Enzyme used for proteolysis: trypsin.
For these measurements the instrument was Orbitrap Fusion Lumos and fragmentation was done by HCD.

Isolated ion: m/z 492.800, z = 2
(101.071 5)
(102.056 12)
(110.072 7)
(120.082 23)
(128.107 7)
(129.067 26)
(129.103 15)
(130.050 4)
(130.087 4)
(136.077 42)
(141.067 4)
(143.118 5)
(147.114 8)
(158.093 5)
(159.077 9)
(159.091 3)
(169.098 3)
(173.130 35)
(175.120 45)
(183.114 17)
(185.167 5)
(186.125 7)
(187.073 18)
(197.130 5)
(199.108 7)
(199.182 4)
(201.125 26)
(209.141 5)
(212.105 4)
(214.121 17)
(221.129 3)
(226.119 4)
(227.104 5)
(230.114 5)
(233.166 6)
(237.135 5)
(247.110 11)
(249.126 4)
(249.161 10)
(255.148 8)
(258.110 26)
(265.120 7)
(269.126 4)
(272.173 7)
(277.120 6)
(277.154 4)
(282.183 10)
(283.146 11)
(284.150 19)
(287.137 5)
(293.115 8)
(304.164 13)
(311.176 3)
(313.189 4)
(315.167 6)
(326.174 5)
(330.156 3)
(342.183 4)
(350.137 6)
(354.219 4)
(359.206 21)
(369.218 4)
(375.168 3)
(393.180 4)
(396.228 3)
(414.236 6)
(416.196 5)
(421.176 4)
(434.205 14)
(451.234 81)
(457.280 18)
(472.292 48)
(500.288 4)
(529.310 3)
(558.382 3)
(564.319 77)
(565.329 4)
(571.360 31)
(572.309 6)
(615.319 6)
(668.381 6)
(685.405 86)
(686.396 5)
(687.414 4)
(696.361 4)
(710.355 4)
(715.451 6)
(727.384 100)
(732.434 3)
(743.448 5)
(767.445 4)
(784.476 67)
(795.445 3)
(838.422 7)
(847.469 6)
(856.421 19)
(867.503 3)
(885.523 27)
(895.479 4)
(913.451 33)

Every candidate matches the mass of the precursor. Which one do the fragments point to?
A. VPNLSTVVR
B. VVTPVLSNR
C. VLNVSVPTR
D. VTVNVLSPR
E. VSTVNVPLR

Best fit: D
Ion types: b and y; matched: 4 for A, 3 for B, 3 for C, 10 for D and 2 for E.

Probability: 99%
Marked peaks: 685.405: y6; 784.476: y7; 472.292: y4; 175.120: y1; 173.130: a2; 571.360: y5; 885.523: y8; 201.125: b2; 359.206: y3; 183.114: b2-H2O; 282.183: b3-H2O; 255.148: y2-NH3; 272.173: y2; 668.381: y6-NH3; 414.236: b4; 315.167: internal TVN; 158.093: y1-NH3; 767.445: y7-NH3; 342.183: y3-NH3; 313.189: internal VNV; 396.228: b4-H2O
Likely interfering peptide: AGEYIFER, 2+, precursor 492.75. Ions: 129.067: b2; 258.110: b3; 304.164: y2; 421.176: b4; 451.234: y3; 564.319: y4; 727.384: y5; 856.421: y6; 913.451: y7